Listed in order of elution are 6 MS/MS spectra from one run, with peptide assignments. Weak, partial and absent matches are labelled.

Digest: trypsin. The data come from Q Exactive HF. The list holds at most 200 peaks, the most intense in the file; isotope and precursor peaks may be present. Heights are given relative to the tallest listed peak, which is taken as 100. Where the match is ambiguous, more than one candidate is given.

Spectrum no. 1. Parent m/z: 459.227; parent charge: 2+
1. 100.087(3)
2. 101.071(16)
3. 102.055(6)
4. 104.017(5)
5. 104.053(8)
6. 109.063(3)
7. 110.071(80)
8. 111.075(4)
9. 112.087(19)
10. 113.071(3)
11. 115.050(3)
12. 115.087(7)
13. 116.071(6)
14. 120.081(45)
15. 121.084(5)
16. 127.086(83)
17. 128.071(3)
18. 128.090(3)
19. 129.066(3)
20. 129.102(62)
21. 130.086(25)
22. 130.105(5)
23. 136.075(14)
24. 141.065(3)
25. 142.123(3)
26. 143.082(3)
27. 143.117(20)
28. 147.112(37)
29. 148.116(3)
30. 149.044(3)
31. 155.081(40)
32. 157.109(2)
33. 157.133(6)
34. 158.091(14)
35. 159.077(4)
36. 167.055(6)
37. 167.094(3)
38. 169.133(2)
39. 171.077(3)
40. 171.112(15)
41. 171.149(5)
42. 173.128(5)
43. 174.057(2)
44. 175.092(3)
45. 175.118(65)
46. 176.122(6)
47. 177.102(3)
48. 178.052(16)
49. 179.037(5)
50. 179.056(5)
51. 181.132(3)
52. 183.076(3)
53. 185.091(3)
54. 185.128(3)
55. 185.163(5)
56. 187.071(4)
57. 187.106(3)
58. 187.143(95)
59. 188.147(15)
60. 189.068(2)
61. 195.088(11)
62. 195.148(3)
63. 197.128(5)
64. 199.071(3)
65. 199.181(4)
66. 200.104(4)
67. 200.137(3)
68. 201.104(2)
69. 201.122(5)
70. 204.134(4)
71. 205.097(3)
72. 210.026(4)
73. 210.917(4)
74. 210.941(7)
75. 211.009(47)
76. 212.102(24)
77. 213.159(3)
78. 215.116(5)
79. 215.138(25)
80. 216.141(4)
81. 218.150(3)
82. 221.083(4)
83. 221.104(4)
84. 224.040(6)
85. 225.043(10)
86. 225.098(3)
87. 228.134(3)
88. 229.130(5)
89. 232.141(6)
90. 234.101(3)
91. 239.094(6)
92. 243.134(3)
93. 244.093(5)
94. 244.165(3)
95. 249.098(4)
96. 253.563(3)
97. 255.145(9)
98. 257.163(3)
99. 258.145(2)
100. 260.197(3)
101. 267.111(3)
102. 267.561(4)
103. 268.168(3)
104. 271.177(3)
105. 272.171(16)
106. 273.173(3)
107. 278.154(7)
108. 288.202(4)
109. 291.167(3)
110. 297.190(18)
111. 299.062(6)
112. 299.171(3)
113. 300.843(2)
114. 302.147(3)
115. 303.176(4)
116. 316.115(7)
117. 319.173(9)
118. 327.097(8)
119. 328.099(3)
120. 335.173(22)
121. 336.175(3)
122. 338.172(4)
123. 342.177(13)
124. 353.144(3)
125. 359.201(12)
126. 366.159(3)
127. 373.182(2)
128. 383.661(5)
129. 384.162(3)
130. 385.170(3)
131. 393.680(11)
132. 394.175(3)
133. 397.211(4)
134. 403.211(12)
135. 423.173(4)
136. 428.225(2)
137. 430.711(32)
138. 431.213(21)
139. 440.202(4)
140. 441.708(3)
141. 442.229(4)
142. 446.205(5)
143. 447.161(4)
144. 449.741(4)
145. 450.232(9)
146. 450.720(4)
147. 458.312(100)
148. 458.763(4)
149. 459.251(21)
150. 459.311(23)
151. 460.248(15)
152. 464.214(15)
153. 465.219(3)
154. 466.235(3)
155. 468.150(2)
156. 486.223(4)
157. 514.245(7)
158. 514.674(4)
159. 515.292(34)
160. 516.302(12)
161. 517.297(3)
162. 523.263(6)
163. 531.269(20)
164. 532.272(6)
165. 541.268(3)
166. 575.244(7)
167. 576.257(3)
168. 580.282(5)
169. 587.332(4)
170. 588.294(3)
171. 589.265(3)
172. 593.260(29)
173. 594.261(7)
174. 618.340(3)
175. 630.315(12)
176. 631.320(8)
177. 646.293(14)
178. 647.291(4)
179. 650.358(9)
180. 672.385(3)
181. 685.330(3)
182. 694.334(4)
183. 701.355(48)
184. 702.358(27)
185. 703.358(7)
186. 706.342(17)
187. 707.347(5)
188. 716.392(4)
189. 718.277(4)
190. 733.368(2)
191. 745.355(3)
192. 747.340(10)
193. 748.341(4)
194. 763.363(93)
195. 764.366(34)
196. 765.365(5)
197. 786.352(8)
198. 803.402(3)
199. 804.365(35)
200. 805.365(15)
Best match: GPGLEEGMK
ID confidence: very likely
Close rivals: none in contention
Modifications: none
Peaks accounted for: 147.11 = y1 | 278.15 = y2 | 335.17 = y3 | 464.21 = y4 | 593.26 = y5 | 706.34 = y6 | 763.36 = y7 | 430.71 = y8(2+) | 155.08 = b2 | 212.10 = b3 | 129.10 = y1-18 | 130.09 = y1-17 | 446.21 = y4-18 | 575.24 = y5-18 | 745.36 = y7-18 | 373.18 = y7-18(2+) | 127.09 = a2 | 316.12 = internal-EEG | 102.06 = E immonium | 104.05 = M immonium | 128.09 = a2 M+1 | 130.11 = y1-18 M+1 | 148.12 = y1 M+1 | 336.18 = y3 M+1 | 431.21 = y8(2+) M+1 | 465.22 = y4 M+1 | 594.26 = y5 M+1 | 707.35 = y6 M+1 | 764.37 = y7 M+1 | 765.37 = y7 M+2

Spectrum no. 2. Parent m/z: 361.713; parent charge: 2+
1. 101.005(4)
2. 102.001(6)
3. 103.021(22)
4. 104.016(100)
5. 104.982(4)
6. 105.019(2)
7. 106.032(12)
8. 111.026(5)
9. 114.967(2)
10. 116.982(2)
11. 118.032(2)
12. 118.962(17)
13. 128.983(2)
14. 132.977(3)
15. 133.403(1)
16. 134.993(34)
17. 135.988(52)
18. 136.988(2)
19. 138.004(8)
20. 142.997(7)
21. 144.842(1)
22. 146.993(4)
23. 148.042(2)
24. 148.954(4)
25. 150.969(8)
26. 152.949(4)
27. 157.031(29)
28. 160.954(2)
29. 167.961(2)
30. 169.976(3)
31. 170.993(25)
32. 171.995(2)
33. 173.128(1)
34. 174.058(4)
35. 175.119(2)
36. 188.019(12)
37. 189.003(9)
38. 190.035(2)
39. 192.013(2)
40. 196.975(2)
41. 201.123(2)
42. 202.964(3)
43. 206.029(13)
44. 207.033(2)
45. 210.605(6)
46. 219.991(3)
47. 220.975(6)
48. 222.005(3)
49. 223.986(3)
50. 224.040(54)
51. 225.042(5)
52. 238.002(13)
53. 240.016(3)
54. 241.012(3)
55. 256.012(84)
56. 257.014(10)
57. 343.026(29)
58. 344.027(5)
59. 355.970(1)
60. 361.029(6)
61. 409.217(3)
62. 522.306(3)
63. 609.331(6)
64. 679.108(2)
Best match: unidentified

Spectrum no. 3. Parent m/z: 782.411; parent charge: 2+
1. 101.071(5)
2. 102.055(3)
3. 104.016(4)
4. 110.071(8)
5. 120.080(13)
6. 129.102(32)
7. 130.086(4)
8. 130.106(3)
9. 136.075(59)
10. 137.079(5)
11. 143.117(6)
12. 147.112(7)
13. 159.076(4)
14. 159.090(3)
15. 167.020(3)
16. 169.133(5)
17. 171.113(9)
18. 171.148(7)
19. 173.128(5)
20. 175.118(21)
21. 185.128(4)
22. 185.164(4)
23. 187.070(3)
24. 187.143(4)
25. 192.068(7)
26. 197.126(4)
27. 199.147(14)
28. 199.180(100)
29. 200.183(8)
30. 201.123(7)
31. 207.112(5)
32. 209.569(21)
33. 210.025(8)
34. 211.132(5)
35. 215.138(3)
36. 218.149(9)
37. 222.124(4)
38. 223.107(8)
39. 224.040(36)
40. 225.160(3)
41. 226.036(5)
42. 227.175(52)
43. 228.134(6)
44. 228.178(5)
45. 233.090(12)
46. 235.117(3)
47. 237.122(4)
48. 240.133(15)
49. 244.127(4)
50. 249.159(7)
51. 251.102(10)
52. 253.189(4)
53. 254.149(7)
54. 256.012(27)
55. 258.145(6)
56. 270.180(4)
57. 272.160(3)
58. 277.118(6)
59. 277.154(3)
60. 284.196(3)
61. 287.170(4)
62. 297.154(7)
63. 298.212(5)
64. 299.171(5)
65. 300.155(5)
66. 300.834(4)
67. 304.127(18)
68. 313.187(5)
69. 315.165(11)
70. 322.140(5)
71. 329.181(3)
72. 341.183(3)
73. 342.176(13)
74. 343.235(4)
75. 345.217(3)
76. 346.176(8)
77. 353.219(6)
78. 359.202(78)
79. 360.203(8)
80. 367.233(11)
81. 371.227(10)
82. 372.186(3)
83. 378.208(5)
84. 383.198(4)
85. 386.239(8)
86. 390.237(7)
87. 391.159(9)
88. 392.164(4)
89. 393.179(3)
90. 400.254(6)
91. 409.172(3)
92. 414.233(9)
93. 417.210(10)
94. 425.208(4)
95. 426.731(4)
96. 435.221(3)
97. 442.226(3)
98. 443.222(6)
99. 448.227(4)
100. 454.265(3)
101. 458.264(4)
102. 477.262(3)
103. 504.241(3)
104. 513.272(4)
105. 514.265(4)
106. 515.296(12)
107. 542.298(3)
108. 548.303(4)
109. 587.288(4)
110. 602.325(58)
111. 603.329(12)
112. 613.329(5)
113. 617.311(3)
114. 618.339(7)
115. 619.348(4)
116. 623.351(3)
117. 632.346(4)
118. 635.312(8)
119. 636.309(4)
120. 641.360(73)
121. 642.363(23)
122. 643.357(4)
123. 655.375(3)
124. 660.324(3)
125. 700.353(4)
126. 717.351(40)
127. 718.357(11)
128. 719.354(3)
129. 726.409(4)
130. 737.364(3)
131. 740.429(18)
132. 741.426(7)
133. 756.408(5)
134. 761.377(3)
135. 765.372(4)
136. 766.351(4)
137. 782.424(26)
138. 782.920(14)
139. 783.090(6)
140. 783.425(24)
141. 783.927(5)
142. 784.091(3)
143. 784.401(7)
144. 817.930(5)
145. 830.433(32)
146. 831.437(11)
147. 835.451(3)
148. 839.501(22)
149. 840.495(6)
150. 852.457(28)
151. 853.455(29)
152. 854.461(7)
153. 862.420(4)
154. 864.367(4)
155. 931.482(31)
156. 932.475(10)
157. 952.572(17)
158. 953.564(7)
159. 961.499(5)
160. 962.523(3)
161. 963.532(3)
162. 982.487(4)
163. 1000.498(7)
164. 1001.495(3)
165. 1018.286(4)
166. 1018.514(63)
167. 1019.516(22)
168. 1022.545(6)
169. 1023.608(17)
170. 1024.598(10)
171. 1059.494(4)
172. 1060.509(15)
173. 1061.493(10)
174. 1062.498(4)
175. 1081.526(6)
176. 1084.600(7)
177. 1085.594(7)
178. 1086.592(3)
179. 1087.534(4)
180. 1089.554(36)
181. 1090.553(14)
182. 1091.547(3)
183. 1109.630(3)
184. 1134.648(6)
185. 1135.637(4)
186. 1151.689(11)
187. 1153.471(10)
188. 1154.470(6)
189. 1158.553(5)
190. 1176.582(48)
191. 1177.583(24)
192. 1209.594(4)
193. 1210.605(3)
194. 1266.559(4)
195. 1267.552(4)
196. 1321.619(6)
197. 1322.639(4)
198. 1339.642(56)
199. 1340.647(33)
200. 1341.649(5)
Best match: no confident match
Seems to contain ions of: VASGVQAIVVPGSGPVK [z=2] - 147.11 = y1 | 171.11 = b2 | 258.15 = b3 | 315.17 = b4 | 343.24 = y3 | 400.25 = y4 | 414.23 = b5 | 613.33 = b7 | 641.36 = y7 | 740.43 = y8 | 839.50 = y9

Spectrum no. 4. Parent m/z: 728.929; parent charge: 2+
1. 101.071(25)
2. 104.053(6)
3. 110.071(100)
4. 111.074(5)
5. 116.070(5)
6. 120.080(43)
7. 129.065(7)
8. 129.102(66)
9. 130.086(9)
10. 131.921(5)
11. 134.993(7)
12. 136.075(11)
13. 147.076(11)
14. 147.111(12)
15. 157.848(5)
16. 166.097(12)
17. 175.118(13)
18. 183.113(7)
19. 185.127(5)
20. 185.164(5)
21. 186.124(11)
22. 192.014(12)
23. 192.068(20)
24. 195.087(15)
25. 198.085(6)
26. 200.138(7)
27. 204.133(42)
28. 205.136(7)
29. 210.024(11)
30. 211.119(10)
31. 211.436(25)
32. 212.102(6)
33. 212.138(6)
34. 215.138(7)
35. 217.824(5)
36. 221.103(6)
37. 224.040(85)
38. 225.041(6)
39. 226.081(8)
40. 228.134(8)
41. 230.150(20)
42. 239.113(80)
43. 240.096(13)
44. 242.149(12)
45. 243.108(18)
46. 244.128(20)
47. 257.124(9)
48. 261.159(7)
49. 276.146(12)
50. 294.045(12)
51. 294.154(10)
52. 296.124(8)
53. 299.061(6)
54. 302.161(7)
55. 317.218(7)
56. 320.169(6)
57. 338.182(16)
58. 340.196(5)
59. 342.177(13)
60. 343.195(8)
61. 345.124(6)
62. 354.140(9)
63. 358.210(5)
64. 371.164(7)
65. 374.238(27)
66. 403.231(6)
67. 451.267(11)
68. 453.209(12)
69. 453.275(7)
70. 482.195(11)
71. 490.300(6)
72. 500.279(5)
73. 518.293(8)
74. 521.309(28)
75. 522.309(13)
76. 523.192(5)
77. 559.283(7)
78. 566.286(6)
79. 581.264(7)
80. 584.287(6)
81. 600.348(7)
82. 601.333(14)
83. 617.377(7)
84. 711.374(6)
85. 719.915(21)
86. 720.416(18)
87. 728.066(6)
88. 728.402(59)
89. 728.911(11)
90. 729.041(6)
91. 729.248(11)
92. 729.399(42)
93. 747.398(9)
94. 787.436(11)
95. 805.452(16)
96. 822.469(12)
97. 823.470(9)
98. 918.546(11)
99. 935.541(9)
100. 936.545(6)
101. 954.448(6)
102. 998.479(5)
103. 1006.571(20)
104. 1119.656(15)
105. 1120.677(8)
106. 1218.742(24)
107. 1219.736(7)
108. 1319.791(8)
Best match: HTVIALTSIFGIGK
ID confidence: near certain
Close rivals: none in contention
Modifications: none
Peaks accounted for: 147.11 = y1 | 204.13 = y2 | 317.22 = y3 | 374.24 = y4 | 521.31 = y5 | 822.47 = y8 | 935.54 = y9 | 1006.57 = y10 | 1119.66 = y11 | 1218.74 = y12 | 1319.79 = y13 | 239.11 = b2 | 338.18 = b3 | 451.27 = b4 | 129.10 = y1-18 | 130.09 = y1-17 | 186.12 = y2-18 | 221.10 = b2-18 | 320.17 = b3-18 | 617.38 = b6-18 | 805.45 = b8-18 | 403.23 = b8-18(2+) | 918.55 = b9-18 | 211.12 = a2 | 719.92 = prec-18(2+) | 228.13 = internal-GIG | 110.07 = H immonium | 120.08 = F immonium | 111.07 = H immonium M+1 | 205.14 = y2 M+1 | 522.31 = y5 M+1 | 720.42 = prec-18(2+) M+1 | 823.47 = y8 M+1 | 936.55 = y9 M+1 | 1219.74 = y12 M+1

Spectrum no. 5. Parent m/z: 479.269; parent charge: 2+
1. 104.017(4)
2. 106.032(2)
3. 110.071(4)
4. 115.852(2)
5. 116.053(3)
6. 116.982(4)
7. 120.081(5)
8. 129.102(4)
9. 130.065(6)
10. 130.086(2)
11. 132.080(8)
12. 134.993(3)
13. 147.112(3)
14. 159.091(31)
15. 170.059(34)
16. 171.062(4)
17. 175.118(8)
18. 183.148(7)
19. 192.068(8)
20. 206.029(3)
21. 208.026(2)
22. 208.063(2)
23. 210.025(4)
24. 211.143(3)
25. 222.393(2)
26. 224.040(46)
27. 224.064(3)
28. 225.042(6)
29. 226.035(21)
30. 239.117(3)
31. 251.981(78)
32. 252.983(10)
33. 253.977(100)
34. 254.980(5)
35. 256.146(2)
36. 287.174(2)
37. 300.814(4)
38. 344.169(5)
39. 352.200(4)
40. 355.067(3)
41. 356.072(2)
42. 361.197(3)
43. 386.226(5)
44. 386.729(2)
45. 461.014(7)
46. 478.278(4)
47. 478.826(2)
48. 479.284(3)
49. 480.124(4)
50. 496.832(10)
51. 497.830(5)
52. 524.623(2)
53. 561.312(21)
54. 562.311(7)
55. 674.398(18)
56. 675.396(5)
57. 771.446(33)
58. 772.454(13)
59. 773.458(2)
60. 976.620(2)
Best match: WPLSIWR
ID confidence: very likely
Close rivals: none in contention
Modifications: none
Peaks accounted for: 175.12 = y1 | 361.20 = y2 | 561.31 = y4 | 674.40 = y5 | 771.45 = y6 | 386.23 = y6(2+) | 344.17 = y2-17 | 256.15 = a2 | 159.09 = W immonium | 386.73 = y6(2+) M+1 | 562.31 = y4 M+1 | 675.40 = y5 M+1 | 772.45 = y6 M+1 | 773.46 = y6 M+2

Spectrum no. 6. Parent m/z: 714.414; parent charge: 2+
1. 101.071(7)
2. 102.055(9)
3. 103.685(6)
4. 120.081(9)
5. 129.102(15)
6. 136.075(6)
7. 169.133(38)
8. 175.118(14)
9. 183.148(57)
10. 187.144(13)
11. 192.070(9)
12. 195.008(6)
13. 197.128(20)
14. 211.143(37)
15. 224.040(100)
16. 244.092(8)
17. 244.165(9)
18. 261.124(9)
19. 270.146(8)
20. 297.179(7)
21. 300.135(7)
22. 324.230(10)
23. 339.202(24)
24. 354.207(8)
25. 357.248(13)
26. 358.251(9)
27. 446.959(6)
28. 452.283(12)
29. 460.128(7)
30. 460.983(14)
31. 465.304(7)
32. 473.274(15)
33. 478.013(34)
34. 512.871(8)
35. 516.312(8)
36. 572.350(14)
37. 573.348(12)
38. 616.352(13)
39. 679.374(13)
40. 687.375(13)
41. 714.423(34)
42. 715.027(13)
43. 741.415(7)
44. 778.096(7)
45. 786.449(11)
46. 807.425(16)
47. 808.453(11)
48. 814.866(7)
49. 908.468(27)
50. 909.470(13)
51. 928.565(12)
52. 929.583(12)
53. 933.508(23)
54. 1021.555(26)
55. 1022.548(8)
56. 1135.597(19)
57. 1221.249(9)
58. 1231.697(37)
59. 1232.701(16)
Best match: not identified